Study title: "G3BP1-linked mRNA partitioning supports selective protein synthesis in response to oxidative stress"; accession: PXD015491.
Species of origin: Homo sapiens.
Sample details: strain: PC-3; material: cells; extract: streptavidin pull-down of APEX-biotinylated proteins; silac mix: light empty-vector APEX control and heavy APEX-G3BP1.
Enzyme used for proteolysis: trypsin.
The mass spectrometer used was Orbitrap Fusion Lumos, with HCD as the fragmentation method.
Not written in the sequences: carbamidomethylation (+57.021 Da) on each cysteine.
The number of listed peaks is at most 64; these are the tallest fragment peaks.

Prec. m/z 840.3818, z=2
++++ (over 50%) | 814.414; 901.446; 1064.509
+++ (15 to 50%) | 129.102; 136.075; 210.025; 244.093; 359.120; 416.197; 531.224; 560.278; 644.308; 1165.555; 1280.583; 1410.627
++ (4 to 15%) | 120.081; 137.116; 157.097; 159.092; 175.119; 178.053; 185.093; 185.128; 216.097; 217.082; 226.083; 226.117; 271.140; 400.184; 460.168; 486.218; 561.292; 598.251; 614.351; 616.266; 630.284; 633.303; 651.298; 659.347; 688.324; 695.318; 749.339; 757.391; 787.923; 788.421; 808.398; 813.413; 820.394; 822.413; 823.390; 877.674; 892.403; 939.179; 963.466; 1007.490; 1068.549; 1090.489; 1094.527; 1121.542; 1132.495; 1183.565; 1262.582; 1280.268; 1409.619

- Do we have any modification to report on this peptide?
  Yes, it carries a heavy SILAC label on R15.

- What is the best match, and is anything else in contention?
  GVNEDTYSGILDCAR(+10.01) 99%

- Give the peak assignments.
  129.102 (a2+), 136.075 (immonium Y), 157.097 (b2+), 185.128 (y1+), 216.097 (int NE-CO), 217.082 (int DT), 226.083 (int NE-H2O), 244.093 (int NE), 271.140 (b3+), 359.120 (int NED), 400.184 (b4+), 416.197 (y3+), 460.168 (int NEDT), 531.224 (y4+), 598.251 (b6-H2O+), 644.308 (y5+), 757.391 (y6+), 814.414 (y7+), 901.446 (y8+), 1064.509 (y9+), 1165.555 (y10+), 1262.582 (y11-H2O+), 1280.583 (y11+), 1409.619 (y12+), 1410.627 (y12+ 13C)

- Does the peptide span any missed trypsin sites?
  Zero.

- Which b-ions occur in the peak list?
  b2, b3 and b4.

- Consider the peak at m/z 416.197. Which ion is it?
  The peak at m/z 416.197 belongs to y3+, i.e. the last 3 residues (CAR), charge 1+.

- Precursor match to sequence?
  Compared with the calculated m/z (840.3821), the error amounts to -0.3 ppm.